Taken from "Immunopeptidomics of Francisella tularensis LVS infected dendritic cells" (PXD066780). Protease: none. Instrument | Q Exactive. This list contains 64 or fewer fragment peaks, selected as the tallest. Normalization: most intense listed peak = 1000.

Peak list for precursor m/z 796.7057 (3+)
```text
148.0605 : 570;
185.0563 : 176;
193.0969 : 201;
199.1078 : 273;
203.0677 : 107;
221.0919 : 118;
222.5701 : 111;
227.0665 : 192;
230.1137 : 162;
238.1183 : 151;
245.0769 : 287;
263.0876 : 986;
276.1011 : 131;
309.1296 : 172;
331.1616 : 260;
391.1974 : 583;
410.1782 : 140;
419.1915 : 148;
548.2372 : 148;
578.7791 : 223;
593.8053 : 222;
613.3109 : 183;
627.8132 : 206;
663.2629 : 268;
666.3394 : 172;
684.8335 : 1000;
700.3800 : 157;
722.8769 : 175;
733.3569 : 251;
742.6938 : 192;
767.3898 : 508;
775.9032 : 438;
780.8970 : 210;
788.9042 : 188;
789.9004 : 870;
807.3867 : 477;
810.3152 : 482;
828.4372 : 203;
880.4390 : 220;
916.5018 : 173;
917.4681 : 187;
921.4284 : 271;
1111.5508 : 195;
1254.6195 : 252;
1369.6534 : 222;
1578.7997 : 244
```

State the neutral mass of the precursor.
2387.095 Da, obtained as 3 × (m/z − 1.00728).

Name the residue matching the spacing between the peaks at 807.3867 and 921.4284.
Spacing 114.0417 -> asparagine (N), residue mass 114.0429.

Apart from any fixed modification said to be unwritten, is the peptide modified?
None to report.

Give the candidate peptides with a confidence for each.
GNHTLFHNPHVNPLPTGYEDE [confident, 99%]

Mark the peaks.
y1 = 148.0605 | y2 = 263.0876 | y7 = 810.3152 | b3 = 309.1296 | b4 = 410.1782 | b7 = 807.3867 | b8 = 921.4284 | b11 = 1254.6195 | b11++ = 627.8132 | b12++ = 684.8335 | b13++ = 733.3569 | b14 = 1578.7997 | b14++ = 789.9004 | b17++ = 917.4681 | y2-H2O = 245.0769 | b14-H2O++ = 780.8970 | b16-NH3++ = 880.4390 | internal-GY-CO = 193.0969 | internal-PT = 199.1078 | internal-GY = 221.0919 | internal-PTGY = 419.1915 | internal-PTGYE = 548.2372 | internal-PTGYED = 663.2629